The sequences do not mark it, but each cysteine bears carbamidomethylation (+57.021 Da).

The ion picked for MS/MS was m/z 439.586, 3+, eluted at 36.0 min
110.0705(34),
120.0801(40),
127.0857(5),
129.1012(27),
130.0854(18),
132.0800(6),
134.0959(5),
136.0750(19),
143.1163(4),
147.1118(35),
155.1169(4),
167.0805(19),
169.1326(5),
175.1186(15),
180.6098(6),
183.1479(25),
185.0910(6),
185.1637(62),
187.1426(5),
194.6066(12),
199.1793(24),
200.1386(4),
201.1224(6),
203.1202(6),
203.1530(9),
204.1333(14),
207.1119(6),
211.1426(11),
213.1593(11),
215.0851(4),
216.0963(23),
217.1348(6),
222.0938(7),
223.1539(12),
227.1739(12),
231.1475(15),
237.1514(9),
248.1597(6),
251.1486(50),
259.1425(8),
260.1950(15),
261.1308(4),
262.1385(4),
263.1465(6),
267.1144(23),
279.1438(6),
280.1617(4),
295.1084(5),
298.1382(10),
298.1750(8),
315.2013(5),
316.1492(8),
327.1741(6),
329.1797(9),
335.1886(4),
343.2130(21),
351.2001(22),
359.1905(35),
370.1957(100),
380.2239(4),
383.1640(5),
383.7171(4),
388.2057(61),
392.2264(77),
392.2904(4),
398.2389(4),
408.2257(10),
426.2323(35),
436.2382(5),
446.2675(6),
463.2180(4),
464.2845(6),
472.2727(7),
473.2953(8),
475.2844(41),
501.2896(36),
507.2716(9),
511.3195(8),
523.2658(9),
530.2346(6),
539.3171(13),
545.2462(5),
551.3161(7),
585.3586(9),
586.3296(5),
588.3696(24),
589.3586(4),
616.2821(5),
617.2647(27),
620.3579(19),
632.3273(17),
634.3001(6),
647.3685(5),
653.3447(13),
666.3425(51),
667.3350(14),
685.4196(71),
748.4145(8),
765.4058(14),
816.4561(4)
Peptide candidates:
#1 HIHLMPLSQIK (0.99)
Modifications: none; Monoisotopic mass: 1315.7435 Da; Intensity explained: 42%; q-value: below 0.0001; Protein: Protein ECT2 (ECT2, Q9H8V3); Location: 729-739; Precursor neutral mass: 1315.736 Da; Order not fixed by the main ion series: H1-I2, S8-Q9
Marked peaks: 147.1118 is y(1) | 260.1950 is y(2) | 475.2844 is y(4) | 588.3696 is y(5) | 685.4196 is y(6) | 343.2130 is y(6)++ | 816.4561 is y(7) | 251.1486 is b(2) | 388.2057 is b(3) | 194.6066 is b(3)++ | 501.2896 is b(4) | 632.3273 is b(5) | 129.1012 is y(1)-H2O | 130.0854 is y(1)-NH3 | 370.1957 is b(3)-H2O | 223.1539 is a(2) | 473.2953 is a(4) | 280.1617 is int PLS-H2O | 298.1750 is int PLS | 329.1797 is int LSQ | 426.2323 is int PLSQ | 539.3171 is int PLSQI | 110.0705 is Imm-H

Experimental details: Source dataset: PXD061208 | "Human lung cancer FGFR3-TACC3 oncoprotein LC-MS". Sampled organism(s): Homo sapiens. The study looks for interaction partners that may mediate oncogenesis driven by the FGFR3-TACC3 fusion in lung cancer. FLAG immunoprecipitates from A549 cells expressing FGFR3 or one of two FGFR3-TACC3 fusion variants (FTS, FTL) were analysed by label-free quantitative proteomics. The sample: strain: A549; material: cell lysate immunoprecipitate; extract: anti-FLAG immunoprecipitation. Peptides were generated by digestion with trypsin. The instrument was Orbitrap Exploris 480, and the fragmentation method was HCD.